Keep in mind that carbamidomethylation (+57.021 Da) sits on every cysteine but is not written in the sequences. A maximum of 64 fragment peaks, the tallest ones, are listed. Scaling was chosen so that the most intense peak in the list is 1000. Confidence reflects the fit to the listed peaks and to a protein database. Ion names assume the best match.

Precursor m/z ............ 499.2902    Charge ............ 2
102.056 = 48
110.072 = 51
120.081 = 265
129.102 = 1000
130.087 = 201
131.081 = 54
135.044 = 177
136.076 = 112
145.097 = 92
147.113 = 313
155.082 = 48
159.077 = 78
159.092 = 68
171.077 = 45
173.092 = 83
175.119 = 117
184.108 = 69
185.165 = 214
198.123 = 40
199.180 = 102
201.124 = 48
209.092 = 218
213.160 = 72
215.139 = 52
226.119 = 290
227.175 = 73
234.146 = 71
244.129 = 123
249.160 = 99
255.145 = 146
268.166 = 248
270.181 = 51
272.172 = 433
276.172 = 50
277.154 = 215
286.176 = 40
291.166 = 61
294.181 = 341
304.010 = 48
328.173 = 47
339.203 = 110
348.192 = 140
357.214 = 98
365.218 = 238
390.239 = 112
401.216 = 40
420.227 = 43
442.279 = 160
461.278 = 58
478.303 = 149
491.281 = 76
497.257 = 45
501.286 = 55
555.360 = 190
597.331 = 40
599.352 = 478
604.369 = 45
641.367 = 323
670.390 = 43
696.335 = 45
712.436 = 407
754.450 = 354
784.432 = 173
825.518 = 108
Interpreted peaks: 147.113 y1, 294.181 y2, 365.218 y3, 478.303 y4, 641.367 y5, 754.450 y6, 244.129 b2, 357.214 b3, 129.102 y1-H2O, 130.087 y1-NH3, 276.172 y2-H2O, 277.154 y2-NH3, 348.192 y3-NH3, 461.278 y4-NH3, 226.119 b2-H2O, 339.203 b3-H2O, 390.239 internal LYL, 120.081 Imm-F, 136.076 Imm-Y
Proposed sequence: DKLYLAFK
Estimated confidence: 99%
Theoretical neutral mass: 996.5644 Da | Precursor error: +1.4 ppm | Bonds covered: 6 of 7

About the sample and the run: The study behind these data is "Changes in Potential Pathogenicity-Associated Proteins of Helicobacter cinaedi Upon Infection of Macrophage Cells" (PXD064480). organism=Helicobacter cinaedi CCUG 18818 = ATCC BAA-847. The sample was digested using trypsin. Source instrument: Q Exactive HF.